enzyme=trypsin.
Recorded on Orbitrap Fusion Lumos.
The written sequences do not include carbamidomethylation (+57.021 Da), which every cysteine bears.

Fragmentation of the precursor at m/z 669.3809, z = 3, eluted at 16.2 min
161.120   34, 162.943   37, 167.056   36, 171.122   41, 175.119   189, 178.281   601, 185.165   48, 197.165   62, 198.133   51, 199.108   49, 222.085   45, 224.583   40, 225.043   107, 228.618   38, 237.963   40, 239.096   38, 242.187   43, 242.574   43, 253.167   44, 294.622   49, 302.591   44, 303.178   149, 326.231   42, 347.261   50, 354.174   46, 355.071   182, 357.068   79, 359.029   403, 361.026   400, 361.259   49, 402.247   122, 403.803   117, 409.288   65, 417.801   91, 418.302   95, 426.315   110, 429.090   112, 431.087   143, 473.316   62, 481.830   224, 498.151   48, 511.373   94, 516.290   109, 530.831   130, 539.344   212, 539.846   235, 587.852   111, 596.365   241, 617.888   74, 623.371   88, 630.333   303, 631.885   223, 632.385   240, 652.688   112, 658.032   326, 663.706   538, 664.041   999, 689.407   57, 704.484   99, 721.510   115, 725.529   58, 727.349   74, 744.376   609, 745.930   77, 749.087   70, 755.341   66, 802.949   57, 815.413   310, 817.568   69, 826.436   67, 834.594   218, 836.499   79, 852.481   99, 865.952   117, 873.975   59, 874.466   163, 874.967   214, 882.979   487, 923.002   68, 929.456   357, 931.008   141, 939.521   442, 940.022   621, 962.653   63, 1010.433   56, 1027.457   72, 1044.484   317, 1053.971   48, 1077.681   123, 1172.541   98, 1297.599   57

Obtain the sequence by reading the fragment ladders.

The precursor is at m/z 669.3809, its charge is 3+, and its neutral mass is 2005.121 Da.

With water plus a proton (19.018) as the starting point, the y ladder from the C-terminus reads:
y1 175.119: +156.101 = R
y2 303.178: +128.059 = Q
y3 402.247: +99.069 = V
y4 516.290: +114.043 = N
y5 630.333: +114.043 = N
y6 744.376: +114.043 = N
y7 815.413: +71.037 = A
y8 929.456: +114.043 = N
y9 1044.484: +115.028 = D
y10 1172.541: +128.057 = Q
Taking the last y ion from MH+ leaves 833.59 = a stretch of undetermined residues

b-ion series, N-terminus onward, starting at 1.007 (a proton):
b2 242.187: +241.180 = a gap (could be K + L/I, in either order)
b4 511.373: +269.186 = a gap (could be L/I + R, in either order)
b6 721.510: +210.137 = a gap (could be L/I + P, in either order)
b7 834.594: +113.084 = L/I
b8 962.653: +128.059 = Q
b9 1077.681: +115.028 = D

These steps get as far as <gap 241.180><gap 269.186><gap 210.137>LQDNANNNVQR, leaving the gaps open. Each L may be isoleucine.

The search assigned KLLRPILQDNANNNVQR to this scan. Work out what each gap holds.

The gap of 241.180 is KL, calculated 241.179.
The gap of 269.186 is LR, calculated 269.185.
The gap of 210.137 is PI, calculated 210.137.
The peptide's calculated mass is 2005.118 Da.

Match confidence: firm
Assigned peaks: 664.041 prec-NH3³⁺ 13C; 940.022 y16²⁺ 13C; 744.376 y6; 663.706 prec-NH3³⁺; 882.979 y15²⁺; 939.521 y16²⁺; 929.456 y8; 1044.484 y9; 815.413 y7; 630.333 y5; 596.365 b10²⁺; 632.385 b11²⁺ 13C; 539.846 b9²⁺ 13C; 481.830 b8²⁺; 631.885 b11²⁺; 834.594 b7; 874.967 y15-NH3²⁺ 13C; 539.344 b9²⁺; 175.119 y1; 874.466 y15-NH3²⁺; 303.178 y2; 931.008 y16-NH3²⁺; 530.831 b9-NH3²⁺; 1077.681 b9; 402.247 y3; 721.510 b6; 587.852 b10-NH3²⁺; 516.290 y4; 852.481 b15²⁺; 704.484 b6-NH3; 1172.541 y10; 418.302 b7²⁺ 13C; 511.373 b4; 417.801 b7²⁺; 623.371 b11-NH3²⁺; 745.930 b13²⁺; 727.349 y6-NH3; 1027.457 y9-NH3; 817.568 b7-NH3; 826.436 y14²⁺; 409.288 b7-NH3²⁺; 962.653 b8; 473.316 b8-NH3²⁺; 873.975 y15-H2O²⁺; 802.949 b14²⁺; 361.259 b6²⁺; 242.187 b2